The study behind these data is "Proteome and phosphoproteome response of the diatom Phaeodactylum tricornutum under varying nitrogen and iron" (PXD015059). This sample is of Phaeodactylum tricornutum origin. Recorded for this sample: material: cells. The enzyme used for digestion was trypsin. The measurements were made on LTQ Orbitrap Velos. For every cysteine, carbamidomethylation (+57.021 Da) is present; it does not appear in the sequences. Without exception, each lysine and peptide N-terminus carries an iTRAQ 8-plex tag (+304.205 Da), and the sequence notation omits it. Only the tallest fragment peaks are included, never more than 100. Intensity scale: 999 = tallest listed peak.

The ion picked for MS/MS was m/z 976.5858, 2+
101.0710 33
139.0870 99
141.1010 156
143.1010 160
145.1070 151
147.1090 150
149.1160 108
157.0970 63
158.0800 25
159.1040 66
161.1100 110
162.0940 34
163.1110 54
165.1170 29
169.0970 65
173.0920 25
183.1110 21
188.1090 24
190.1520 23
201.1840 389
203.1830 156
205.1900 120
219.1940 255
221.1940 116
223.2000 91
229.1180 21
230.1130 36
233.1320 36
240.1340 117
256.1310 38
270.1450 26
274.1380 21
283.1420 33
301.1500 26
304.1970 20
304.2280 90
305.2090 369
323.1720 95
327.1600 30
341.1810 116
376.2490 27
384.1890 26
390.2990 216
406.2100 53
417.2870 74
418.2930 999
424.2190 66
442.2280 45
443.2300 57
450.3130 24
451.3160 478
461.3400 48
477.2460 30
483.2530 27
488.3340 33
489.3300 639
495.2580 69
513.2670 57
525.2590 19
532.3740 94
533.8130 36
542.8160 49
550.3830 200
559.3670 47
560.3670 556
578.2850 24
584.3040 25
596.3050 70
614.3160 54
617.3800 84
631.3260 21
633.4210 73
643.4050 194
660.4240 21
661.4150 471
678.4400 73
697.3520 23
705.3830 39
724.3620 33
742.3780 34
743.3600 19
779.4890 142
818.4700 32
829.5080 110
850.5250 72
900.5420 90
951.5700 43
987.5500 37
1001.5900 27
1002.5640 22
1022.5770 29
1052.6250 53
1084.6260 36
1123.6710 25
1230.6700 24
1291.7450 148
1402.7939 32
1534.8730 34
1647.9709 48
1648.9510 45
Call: IAATPAATTATQVK
Probability: 0.99
Elemental formula: C72[13C]14H150N22[15N]2O26 | Order not fixed by the main ion series: P5-A6
Fragment matches:
| m/z | ion |
|---|---|
| 101.07 | imm. Q |
| 141.10 | int. PA-CO |
| 169.10 | int. PA |
| 173.09 | int. AT |
| 230.11 | int. TQ |
| 240.13 | int. PAA |
| 270.15 | int. ATP |
| 274.14 | int. ATT |
| 301.15 | int. ATQ |
| 305.21 | tag ion |
| 341.18 | int. AATP |
| 390.30 | a1 |
| 418.29 | b1 |
| 442.23 | int. PAATT |
| 451.32 | y1 |
| 461.34 | a2 |
| 489.33 | b2 |
| 513.27 | int. PAATTA |
| 532.37 | a3 |
| 550.38 | y2 |
| 560.37 | b3 |
| 633.42 | a4 |
| 643.41 | b4-H2O |
| 661.42 | b4 |
| 678.44 | y3 |
| 779.49 | y4 |
| 829.51 | b6 |
| 850.53 | y5 |
| 900.54 | b7 |
| 951.57 | y6 |
| 1001.59 | b8 |
| 1052.63 | y7 |
| 1084.63 | b9-H2O |
| 1123.67 | y8 |
| 1291.75 | y10 |
| 1402.79 | b12 |
| 1534.87 | y13 |